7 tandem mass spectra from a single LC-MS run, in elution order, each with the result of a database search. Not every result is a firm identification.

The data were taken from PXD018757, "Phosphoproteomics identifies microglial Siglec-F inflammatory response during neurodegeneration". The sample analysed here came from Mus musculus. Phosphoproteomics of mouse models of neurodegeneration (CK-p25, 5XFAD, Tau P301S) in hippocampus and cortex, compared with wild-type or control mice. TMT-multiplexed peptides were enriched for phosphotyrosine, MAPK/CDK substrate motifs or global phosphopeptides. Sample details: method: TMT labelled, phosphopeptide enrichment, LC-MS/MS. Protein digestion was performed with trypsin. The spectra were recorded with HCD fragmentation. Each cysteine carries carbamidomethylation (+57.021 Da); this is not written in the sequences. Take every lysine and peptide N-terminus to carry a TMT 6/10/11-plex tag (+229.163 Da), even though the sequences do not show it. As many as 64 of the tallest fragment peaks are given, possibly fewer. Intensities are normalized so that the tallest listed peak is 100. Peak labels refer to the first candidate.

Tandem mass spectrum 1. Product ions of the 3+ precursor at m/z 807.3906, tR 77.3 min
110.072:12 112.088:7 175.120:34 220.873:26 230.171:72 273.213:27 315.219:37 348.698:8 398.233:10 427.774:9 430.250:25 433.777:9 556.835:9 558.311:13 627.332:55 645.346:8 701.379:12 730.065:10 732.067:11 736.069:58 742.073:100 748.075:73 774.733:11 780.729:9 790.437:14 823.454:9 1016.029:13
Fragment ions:
  112.088 immonium R-NH3
  175.120 y1+
  230.171 whole tag
  273.213 a1+
  315.219 y3++
  430.250 b2+
  556.835 y8-H3PO4++
  558.311 b3+
  627.332 b4-H3PO4+
  701.379 y11-H3PO4++
  774.733 prec-H3PO4+++
  823.454 b6-H3PO4+
Candidates:
1) AEQS[Phospho]PVSSDVEVSS[Phospho]PKR - 55%
2) AEQS[Phospho]PVSSDVEVS[Phospho]SPKR - 10%
3) anything else - 35%
Positional isomers that this scan does not fully resolve.

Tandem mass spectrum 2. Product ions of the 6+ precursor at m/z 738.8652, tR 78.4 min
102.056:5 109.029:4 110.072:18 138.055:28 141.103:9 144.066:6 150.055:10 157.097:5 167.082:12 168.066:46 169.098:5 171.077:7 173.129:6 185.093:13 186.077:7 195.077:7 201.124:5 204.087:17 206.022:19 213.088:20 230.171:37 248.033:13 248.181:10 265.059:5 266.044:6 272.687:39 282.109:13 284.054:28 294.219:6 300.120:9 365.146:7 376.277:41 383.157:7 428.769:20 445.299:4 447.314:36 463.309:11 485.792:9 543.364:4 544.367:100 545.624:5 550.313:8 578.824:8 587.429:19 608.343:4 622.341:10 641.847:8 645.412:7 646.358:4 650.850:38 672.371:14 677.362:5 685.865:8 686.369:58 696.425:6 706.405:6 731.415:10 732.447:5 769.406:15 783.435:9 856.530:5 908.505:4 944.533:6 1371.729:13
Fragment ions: no ion series assigned
Candidates: unassigned

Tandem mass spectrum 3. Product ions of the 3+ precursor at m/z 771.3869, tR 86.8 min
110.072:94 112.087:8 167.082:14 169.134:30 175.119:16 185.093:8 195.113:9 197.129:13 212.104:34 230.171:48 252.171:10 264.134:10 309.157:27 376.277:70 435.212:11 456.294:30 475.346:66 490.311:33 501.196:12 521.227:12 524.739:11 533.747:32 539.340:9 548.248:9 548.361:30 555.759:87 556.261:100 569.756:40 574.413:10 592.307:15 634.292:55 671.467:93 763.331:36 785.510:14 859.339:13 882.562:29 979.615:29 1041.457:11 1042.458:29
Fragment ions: no ion series assigned
Candidates: none found

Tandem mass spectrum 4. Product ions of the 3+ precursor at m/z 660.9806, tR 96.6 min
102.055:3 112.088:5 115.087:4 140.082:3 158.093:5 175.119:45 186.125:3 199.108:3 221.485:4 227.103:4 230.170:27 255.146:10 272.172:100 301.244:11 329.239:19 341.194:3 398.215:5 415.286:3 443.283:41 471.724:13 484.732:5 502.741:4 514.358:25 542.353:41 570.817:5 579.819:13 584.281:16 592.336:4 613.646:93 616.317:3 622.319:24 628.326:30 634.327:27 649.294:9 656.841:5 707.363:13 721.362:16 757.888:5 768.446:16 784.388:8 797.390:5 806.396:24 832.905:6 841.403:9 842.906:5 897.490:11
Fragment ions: no ion series assigned
Candidates: unassigned

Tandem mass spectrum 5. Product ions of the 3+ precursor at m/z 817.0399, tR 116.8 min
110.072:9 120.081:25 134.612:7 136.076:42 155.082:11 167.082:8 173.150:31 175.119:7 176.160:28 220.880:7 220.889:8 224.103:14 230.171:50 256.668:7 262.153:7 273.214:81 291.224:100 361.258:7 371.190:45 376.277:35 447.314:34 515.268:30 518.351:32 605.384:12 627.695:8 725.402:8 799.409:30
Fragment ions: no ion series assigned
Candidates: unidentified

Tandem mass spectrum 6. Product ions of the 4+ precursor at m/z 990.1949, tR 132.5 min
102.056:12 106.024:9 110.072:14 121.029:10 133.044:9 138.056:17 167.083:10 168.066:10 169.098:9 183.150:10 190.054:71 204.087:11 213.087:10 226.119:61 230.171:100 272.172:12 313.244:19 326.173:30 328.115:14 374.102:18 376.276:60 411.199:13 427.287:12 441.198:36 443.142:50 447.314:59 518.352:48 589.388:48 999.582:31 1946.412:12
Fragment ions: no ion series assigned
Candidates: unknown

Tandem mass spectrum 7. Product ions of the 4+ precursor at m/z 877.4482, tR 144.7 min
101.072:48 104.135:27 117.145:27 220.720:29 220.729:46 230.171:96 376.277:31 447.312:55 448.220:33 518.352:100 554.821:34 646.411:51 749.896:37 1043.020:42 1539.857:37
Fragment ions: no ion series assigned
Candidates: no reliable match